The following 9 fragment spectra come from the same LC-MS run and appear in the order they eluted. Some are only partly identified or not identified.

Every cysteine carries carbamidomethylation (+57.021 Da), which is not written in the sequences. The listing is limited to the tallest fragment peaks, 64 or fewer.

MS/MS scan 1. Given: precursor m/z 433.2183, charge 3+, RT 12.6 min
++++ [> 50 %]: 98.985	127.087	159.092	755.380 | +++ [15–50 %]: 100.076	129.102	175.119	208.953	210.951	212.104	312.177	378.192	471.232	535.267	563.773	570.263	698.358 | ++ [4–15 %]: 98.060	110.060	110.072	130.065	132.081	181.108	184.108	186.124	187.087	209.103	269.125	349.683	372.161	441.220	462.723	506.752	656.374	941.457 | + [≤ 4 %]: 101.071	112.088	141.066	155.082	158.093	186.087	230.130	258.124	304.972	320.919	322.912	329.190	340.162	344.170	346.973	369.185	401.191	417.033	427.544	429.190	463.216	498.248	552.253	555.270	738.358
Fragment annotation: none
Likeliest peptide: no reliable match

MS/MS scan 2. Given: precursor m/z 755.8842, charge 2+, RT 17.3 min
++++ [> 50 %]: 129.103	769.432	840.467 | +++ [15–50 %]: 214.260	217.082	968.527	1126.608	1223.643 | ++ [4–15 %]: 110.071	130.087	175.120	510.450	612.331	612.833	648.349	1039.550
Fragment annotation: y1 +R (175.120) | y7 (769.432) | y8 +A (840.467) | y9 +Q (968.527) | y10 +A (1039.550) | y11 +S (1126.608) | y12 +P (1223.643) | y12++ (612.331) | b2 +TD (217.082) | y12++ 13C (612.833)
Likeliest peptide: TDAPSAQAPSGPQKR
Posterior probability: 0.99
Matched intensity: 71% | Cleavages seen: 8 of 14

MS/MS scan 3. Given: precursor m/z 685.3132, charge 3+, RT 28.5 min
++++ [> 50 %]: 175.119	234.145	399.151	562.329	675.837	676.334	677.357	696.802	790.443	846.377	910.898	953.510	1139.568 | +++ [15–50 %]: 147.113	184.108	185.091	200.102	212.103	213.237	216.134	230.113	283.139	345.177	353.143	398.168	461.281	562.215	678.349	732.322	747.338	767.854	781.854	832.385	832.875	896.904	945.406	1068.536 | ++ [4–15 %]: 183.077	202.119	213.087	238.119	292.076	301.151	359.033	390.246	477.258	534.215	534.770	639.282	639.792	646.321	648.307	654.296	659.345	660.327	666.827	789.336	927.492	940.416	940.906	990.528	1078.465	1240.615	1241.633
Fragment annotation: y1 +K (147.113) | y2 +S (234.145) | y12++ (654.296) | b2 +AQ (200.102) | b6 (747.338) | b11++ (639.282) | b12++ +D (696.802) | b13++ +A (732.322) | b14++ +V (781.854) | b15++ +E (846.377) | b16++ +E (910.898) | y2-H2O (216.134) | y3-H2O (345.177) | b2-NH3 (183.077) | b17-H2O++ (945.406)
Likeliest peptide: AQFERDMAGRDDAVEESK
Posterior probability: 0.99
Matched intensity: 30% | Cleavages seen: 9 of 17
Probably mixed in: QTADYLDTASKR/2 at m/z 684.84, with y1 (175.119) | b2 (230.113) | b3 (301.151) | y3 (390.246) | y4 (461.281) | y5 (562.329) | y6 (677.357) | y7 (790.443) | y8 (953.510) | y9 (1068.536) | y10 (1139.568) | y11 (1240.615)

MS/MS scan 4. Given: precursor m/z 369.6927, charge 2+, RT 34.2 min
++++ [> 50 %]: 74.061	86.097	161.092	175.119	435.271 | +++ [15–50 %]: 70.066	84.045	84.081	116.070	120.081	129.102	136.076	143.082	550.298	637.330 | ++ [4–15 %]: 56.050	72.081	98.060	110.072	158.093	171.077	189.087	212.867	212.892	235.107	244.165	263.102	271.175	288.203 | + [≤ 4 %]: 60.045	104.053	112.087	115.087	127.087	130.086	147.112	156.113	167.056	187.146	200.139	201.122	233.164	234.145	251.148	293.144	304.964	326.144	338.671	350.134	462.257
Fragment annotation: none
Likeliest peptide: no confident match

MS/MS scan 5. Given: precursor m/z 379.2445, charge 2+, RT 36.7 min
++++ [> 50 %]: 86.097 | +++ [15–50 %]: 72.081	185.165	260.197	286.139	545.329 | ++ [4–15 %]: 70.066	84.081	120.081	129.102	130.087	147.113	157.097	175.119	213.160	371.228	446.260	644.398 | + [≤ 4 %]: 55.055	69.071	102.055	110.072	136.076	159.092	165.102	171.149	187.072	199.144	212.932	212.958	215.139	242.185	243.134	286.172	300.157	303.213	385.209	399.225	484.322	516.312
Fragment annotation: y1 +K (147.113) | y2 +I (260.197) | y4 +GE (446.260) | y5 +V (545.329) | y6 +V (644.398) | b2 +IV (213.160) | y1-H2O (129.102) | y1-NH3 (130.087) | y2-H2O (242.185) | y3-H2O (371.228) | a2 (185.165) | internal VG (157.097) | internal VV-CO (171.149) | internal GE (187.072) | internal VV (199.144) | internal EI-CO (215.139) | internal EI (243.134) | internal VGE (286.139) | internal GEI (300.157) | internal VVGE (385.209) | internal VGEI (399.225) | immonium V (72.081) | immonium K-NH3 (84.081) | immonium L/I (86.097) | immonium E (102.055)
Likeliest peptide: IVVGEIK
Posterior probability: 0.90
Matched intensity: 88% | Cleavages seen: 5 of 6

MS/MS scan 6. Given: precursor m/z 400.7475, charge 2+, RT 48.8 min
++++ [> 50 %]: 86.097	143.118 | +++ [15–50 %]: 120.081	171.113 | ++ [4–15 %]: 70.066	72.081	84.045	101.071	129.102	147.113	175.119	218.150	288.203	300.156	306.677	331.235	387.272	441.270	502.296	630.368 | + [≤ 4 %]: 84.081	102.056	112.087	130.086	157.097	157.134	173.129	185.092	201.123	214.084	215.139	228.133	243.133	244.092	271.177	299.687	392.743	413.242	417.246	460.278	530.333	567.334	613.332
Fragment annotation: y1 +K (147.113) | y2 +A (218.150) | y3 +I (331.235) | y4 +E (460.278) | b2 +GL (171.113) | b3 +G (228.133) | y1-H2O (129.102) | y1-NH3 (130.086) | y2-NH3 (201.123) | a2 (143.118) | internal LE-CO (215.139) | internal LE (243.133) | internal GLE (300.156) | internal LGLE (413.242) | immonium E-H2O (84.045) | immonium K-NH3 (84.081) | immonium L/I (86.097) | immonium E (102.056)
Likeliest peptide: GLGLEIAK
Posterior probability: 0.60
Also possible: GLGIEIAK 0.25; none of these 0.15
I/L variants: identical fragment masses.

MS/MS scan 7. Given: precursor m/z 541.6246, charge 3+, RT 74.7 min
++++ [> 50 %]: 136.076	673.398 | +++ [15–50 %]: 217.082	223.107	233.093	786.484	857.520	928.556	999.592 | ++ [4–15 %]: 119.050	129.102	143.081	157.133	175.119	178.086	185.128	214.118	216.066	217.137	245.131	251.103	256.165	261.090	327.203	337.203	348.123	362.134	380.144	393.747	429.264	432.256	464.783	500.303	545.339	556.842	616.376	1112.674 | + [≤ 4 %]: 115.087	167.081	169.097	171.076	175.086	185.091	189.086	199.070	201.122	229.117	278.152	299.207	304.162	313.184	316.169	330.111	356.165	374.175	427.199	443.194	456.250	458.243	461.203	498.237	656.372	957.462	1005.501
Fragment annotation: y1 +R (175.119) | y2 +E (304.162) | y3 +K (432.256) | y4 +L (545.339) | y5 +A (616.376) | y6 +G (673.398) | y6++ (337.203) | y7 +L (786.484) | y7++ (393.747) | y8 +A (857.520) | y8++ (429.264) | y9 +A (928.556) | y9++ (464.783) | y10 +A (999.592) | y10++ (500.303) | y11 +I (1112.674) | y11++ (556.842) | b2 +YS (251.103) | b3 +E (380.144) | y6-NH3 (656.372) | b2-H2O (233.093) | b3-H2O (362.134) | a2 (223.107) | internal AA-CO (115.087) | internal AA (143.081) | internal IA-CO (157.133) | internal IA (185.128) | internal SE-CO (189.086) | internal SE-H2O (199.070) | internal AAA (214.118) | internal SE (217.082) | internal MI-CO (217.137) | internal MI (245.131) | internal IAA (256.165) | internal EM (261.090) | internal AALG (313.184) | internal MIA (316.169) | internal IAAA (327.203) | internal SEM-H2O (330.111) | internal SEM (348.123) | internal EMI-H2O (356.165) | internal EMI (374.175) | internal SEMI (461.203) | immonium Y (136.076)
Likeliest peptide: YSEMIAAALGALKER
Posterior probability: 0.99
Matched intensity: 90% | Cleavages seen: 13 of 14

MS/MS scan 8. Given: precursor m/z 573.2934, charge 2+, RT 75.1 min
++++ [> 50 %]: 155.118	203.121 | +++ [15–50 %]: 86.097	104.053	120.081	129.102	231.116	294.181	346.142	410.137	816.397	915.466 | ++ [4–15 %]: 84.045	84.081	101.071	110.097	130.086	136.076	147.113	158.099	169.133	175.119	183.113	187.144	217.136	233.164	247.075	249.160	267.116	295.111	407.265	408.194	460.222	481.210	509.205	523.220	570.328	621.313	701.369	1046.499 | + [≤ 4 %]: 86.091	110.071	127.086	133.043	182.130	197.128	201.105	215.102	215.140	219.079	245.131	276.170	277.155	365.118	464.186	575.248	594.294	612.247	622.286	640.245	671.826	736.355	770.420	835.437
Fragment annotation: y1 +K (147.113) | y2 +F (294.181) | y3 +I (407.265) | y4 +Y (570.328) | y5 +M (701.369) | y6 +D (816.397) | y7 +V (915.466) | y8 +M (1046.499) | b2 +VM (231.116) | y1-H2O (129.102) | y1-NH3 (130.086) | y2-H2O (276.170) | y2-NH3 (277.155) | a2 (203.121) | internal VD (215.102) | internal DM-CO (219.079) | internal DM (247.075) | internal MY-CO (267.116) | internal MY (295.111) | internal MVD (346.142) | internal MYI (408.194) | internal DMY (410.137) | internal VDMY (509.205) | internal DMYI (523.220) | immonium K-NH3 (84.081) | immonium L/I (86.097) | immonium M (104.053) | immonium F (120.081) | immonium Y (136.076)
Likeliest peptide: VMVDMYIFK
Posterior probability: 0.99
Matched intensity: 68% | Cleavages seen: 8 of 8

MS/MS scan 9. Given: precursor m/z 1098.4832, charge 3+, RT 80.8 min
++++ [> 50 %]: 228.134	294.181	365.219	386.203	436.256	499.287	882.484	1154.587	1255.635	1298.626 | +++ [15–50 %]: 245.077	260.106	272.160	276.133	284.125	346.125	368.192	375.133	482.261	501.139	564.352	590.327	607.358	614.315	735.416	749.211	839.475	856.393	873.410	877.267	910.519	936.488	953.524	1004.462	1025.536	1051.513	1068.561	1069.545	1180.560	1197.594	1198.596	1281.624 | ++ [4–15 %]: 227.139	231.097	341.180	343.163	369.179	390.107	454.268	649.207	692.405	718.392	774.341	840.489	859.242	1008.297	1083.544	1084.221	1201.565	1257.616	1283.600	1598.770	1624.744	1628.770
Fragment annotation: none
Likeliest peptide: unidentified

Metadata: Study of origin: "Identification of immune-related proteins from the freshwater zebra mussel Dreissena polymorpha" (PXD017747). The sample is from Dreissena polymorpha. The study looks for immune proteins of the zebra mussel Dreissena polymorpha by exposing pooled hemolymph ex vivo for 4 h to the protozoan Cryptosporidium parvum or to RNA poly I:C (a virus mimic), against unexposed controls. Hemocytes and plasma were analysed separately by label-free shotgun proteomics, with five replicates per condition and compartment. Digestion was done with trypsin. The mass spectrometer was Q Exactive HF.